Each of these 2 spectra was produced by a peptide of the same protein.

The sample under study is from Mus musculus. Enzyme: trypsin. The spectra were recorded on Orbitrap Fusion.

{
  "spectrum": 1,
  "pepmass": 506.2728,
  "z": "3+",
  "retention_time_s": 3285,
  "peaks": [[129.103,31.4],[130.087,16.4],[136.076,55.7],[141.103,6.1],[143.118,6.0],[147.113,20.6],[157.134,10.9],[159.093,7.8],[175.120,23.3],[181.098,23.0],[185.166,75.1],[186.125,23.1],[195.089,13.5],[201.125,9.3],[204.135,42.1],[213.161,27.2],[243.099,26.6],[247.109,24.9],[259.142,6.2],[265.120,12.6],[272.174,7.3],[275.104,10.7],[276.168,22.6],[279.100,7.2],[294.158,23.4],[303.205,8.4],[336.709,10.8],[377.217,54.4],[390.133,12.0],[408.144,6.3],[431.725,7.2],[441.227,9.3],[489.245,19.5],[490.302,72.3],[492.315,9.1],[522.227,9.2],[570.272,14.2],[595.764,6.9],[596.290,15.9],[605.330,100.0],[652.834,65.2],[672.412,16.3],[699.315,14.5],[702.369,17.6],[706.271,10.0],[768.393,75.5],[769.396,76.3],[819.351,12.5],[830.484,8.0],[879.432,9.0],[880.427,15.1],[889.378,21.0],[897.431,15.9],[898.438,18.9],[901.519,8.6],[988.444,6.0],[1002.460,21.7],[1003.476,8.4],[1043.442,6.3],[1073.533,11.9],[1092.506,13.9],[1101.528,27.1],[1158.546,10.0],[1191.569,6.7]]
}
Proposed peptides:
1. IVLVDDREC(+58.01)LVGK: 99%
Fragment assignments: [(129.10, "y1-H2O"), (130.09, "y1-NH3"), (147.11, "y1"), (185.17, "a2"), (186.13, "y2-H2O"), (204.14, "y2"), (213.16, "b2"), (303.21, "y3"), (431.73, "y7(2+)"), (489.25, "y8(2+)"), (596.29, "y10(2+)"), (652.83, "y11(2+)"), (702.37, "y12(2+)"), (1073.53, "a9"), (1092.51, "y9"), (1101.53, "b9"), (1191.57, "y10")]

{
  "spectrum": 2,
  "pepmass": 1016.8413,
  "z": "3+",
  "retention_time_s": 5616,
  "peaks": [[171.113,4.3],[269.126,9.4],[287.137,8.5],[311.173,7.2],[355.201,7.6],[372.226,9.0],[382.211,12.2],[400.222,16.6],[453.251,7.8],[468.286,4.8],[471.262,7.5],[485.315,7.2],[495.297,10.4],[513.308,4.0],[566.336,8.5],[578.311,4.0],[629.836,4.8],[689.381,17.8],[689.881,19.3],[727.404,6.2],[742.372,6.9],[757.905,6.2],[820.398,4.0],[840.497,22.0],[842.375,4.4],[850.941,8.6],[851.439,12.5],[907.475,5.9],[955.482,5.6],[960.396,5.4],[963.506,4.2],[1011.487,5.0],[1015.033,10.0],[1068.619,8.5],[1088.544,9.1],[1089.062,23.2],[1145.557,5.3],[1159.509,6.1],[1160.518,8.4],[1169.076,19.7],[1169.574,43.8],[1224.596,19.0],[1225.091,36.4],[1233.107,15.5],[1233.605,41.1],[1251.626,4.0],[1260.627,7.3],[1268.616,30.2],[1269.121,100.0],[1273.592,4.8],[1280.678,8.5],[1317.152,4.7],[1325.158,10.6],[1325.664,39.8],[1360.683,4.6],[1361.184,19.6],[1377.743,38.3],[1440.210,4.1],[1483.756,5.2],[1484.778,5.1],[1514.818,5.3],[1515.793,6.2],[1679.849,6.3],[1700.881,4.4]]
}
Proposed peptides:
1. LGGTALAQC(+58.01)FSQLGEHPPDLDLPENLVR: 99%
Fragment assignments: [(171.11, "b2"), (287.14, "internal GGTA"), (311.17, "b4-H2O"), (355.20, "y6-H2O(2+)"), (372.23, "a5"), (382.21, "b5-H2O"), (400.22, "b5"), (485.32, "a6"), (495.30, "b6-H2O"), (513.31, "b6"), (566.34, "b7-H2O"), (689.38, "y12(2+)"), (689.88, "y12(2+) isotope"), (727.40, "y6"), (757.91, "y13(2+)"), (840.50, "y7"), (850.94, "y15(2+)"), (851.44, "y15(2+) isotope"), (907.48, "y16(2+)"), (1015.03, "y18(2+)"), (1068.62, "y9"), (1088.54, "y19(2+)"), (1169.08, "y20(2+)"), (1169.57, "y20(2+) isotope"), (1224.60, "y21-NH3(2+)"), (1225.09, "y21-NH3(2+) isotope"), (1233.11, "y21(2+)"), (1233.61, "y21(2+) isotope"), (1268.62, "y22(2+)"), (1280.68, "y11"), (1325.16, "y23(2+)"), (1360.68, "y24(2+)"), (1377.74, "y12"), (1514.82, "y13"), (1700.88, "y15")]

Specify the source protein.
Phosphoribosylformylglycinamidine synthase (Pfas, Q5SUR0).

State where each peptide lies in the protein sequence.
IVLVDDRECLVGK (598-610), LGGTALAQCFSQLGEHPPDLDLPENLVR (862-889).

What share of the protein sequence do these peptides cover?
The covered part amounts to 41 of 1337 residues (3%).